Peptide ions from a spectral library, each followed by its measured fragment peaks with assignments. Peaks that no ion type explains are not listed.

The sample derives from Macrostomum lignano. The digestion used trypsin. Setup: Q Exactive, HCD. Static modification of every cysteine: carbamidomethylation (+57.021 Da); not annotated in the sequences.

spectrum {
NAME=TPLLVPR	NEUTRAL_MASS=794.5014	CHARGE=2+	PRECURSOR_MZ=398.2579
idx  MZ  norm. int.  label
1  112.088  3  Imm-R-NH3
2  158.092  7  y1-NH3
3  169.133  4  VP-CO internal
4  171.113  41  a2
5  175.119  28  y1
6  181.097  2  b2-H2O
7  183.149  65  PL-CO internal
8  197.128  5  VP internal
9  199.108  22  b2
10  199.181  8  LL-CO internal
11  211.145  23  PL internal
12  227.176  9  LL internal
13  255.145  41  y2-NH3
14  272.172  34  y2
15  294.182  8  b3-H2O
16  312.192  10  b3
17  324.228  8  PLL internal
18  347.734  30  y6^2
19  354.213  5  y3-NH3
20  371.240  41  y3
21  484.325  100  y4
22  597.409  81  y5
23  694.461  11  y6
}
Confidence in the match: almost certain, 99%

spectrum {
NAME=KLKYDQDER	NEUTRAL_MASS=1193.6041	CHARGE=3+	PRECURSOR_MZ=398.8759
idx  MZ  norm. int.  label
1  101.072  6  Imm-Q
2  102.056  10  Imm-E
3  112.087  5  Imm-R-NH3
4  136.076  41  Imm-Y
5  158.092  6  y1-NH3
6  175.119  37  y1
7  217.082  3  DE-CO internal
8  225.160  8  b2-NH3
9  242.186  14  b2
10  245.077  3  DE internal
11  286.151  10  y2-H2O
12  287.135  4  y2-NH3
13  304.162  100  y2
14  316.176  8  b5-NH3^2
15  324.689  4  b5^2
16  353.255  3  b3-NH3
17  393.200  12  precursor-NH3^3
18  405.250  6  LKY internal
19  407.193  5  KYD internal
20  419.189  26  y3
21  468.707  9  y7-NH3^2
22  477.220  16  y7^2
23  516.318  4  b4-NH3
24  520.277  6  LKYD internal
25  529.235  3  y4-H2O
26  530.221  32  y4-NH3
27  533.763  7  y8^2
28  547.248  21  y4
29  645.250  3  y5-NH3
30  662.275  18  y5
31  808.313  8  y6-NH3
32  825.338  47  y6
33  953.431  3  y7
}
Confidence in the match: almost certain, 99%

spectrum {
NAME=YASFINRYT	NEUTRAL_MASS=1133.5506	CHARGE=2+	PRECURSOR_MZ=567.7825
idx  MZ  norm. int.  label
1  102.055  4  y1-H2O
2  120.081  25  Imm-F
3  136.076  100  Imm-Y
4  207.113  57  a2
5  235.108  20  b2
6  304.128  6  b3-H2O
7  322.139  4  b3
8  553.275  10  y4
9  666.357  14  y5
10  813.422  5  y6
11  900.459  19  y7
12  971.491  5  y8
}
Confidence in the match: almost certain, 98%

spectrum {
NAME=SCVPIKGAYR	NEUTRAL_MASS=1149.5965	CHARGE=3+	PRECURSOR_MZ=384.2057
idx  MZ  norm. int.  label
1  112.087  5  Imm-R-NH3
2  133.043  10  Imm-C(cam)
3  136.076  19  Imm-Y
4  158.093  7  y1-NH3
5  169.134  10  VP-CO internal
6  175.119  26  y1
7  183.149  87  PI-CO internal
8  197.129  12  VP internal
9  211.144  19  PI internal
10  220.075  11  a2
11  232.111  47  CV-CO internal
12  242.186  4  IK internal
13  248.070  40  b2
14  260.106  5  CV internal
15  289.158  7  y5-NH3^2
16  292.129  2  GAY internal
17  297.672  14  y5^2
18  321.156  9  y2-NH3
19  338.183  7  y2
20  339.238  4  PIK internal
21  347.138  5  b3
22  354.214  5  y6^2
23  402.740  55  y7^2
24  409.219  6  y3
25  449.213  4  y4-NH3
26  452.275  6  y8^2
27  466.241  82  y4
28  577.307  5  y5-NH3
29  594.336  100  y5
30  707.420  33  y6
31  804.473  28  y7
}
Confidence in the match: almost certain, 99%